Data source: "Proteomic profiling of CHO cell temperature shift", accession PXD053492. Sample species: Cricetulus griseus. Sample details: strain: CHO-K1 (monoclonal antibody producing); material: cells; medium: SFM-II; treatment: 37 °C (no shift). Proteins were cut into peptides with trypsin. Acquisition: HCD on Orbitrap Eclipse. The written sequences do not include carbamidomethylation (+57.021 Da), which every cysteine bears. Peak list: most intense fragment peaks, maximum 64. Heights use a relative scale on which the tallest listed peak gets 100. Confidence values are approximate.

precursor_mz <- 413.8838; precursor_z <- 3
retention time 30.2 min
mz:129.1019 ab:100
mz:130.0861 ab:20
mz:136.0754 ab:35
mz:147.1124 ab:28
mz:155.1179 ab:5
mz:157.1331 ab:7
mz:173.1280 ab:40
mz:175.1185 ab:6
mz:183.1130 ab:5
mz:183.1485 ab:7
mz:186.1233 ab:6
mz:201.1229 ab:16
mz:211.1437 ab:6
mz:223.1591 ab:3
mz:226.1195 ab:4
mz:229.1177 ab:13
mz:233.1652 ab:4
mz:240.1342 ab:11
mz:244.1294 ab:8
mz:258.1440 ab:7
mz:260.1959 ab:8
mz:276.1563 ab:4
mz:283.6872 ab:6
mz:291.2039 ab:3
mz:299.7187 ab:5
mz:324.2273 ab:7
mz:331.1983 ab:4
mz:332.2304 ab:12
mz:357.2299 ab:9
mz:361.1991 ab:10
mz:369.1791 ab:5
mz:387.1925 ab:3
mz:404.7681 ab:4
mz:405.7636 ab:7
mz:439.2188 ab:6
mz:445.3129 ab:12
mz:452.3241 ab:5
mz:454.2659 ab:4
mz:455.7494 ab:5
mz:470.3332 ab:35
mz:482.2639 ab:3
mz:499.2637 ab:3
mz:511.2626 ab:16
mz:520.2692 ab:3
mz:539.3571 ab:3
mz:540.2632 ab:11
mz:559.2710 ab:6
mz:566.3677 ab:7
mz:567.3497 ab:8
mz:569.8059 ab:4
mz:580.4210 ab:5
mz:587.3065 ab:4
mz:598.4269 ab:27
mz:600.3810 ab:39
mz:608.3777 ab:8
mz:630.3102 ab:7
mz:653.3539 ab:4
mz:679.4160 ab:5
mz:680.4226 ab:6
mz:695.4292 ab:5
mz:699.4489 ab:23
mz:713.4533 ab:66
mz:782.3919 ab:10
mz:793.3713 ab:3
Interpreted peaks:
* 147.1124 = y1
* 276.1563 = y2
* 439.2188 = y3
* 540.2632 = y4
* 653.3539 = y5
* 782.3919 = y6
* 455.7494 = y7++
* 520.2692 = y8++
* 569.8059 = y9++
* 201.1229 = b2
* 587.3065 = b5
* 129.1019 = y1-H2O
* 130.0861 = y1-NH3
* 258.1440 = y2-H2O
* 511.2626 = y8-H2O++
* 183.1130 = b2-H2O
* 173.1280 = a2
* 136.0754 = immonium Y
Proposed peptide: TVEKEITYEK
ID confidence: firm
Elemental formula: C55H90N12O20
Monoisotopic mass: 1238.6394 Da
Precursor error: -7.9 ppm
Intensity explained: 42%
Cleavages seen: 9 of 9
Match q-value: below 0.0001
Measured neutral mass: 1238.630 Da
Residues whose order the peaks leave open: none
Further peaks fit a co-eluting peptide: IDKPILK, 2+, precursor 413.77. Ions: b2 229.1177, y2 260.1959, b4 454.2659, y4 470.3332, b5 567.3497, y5 598.4269, y6 713.4533